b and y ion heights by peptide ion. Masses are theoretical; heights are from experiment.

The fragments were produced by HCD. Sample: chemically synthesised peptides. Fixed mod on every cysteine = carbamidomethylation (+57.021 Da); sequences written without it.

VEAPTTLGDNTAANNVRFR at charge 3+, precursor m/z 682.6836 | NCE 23
(229.118,460) <b2+>,(300.155,249) <b3+>,(397.208,4) <b4+>,
(498.256,13) <b5+>,(581.807,34) <y10++>,(599.304,17) <b6+>,
(639.321,28) <y11++>,(667.832,272) <y12++>,(712.388,33) <b7+>,
(724.374,146) <y13++>,(774.898,134) <y14++>,(825.421,159) <y15++>,
(873.948,999) <y16++>,(909.466,718) <y17++>,(973.988,95) <y18++>

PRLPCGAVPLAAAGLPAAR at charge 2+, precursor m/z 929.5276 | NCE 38
(175.119,504) <y1+>,(254.161,302) <b2+>,(414.246,199) <y4+>,
(531.300,137) <b10++>,(566.818,191) <b11++>,(746.409,145) <y16++>,
(851.456,181) <b8+>,(1007.600,999) <y11+>,(1177.705,150) <y13+>,
(1331.725,156) <b14+>,(1444.809,166) <b15+>,(1491.810,588) <y16+>

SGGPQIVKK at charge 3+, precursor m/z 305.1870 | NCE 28
(145.061,224) <b2+>,(147.113,999) <y1+>,(275.208,591) <y2+>,
(299.135,128) <b4+>,(356.739,750) <y6++>,(374.276,365) <y3+>,
(385.250,275) <y7++>,(487.360,356) <y4+>,(615.419,421) <y5+>

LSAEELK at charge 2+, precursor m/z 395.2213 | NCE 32
(147.113,802) <y1+>,(201.123,503) <b2+>,(260.197,493) <y2+>,
(389.239,148) <y3+>,(518.282,150) <y4+>,(589.319,542) <y5+>,
(676.351,999) <y6+>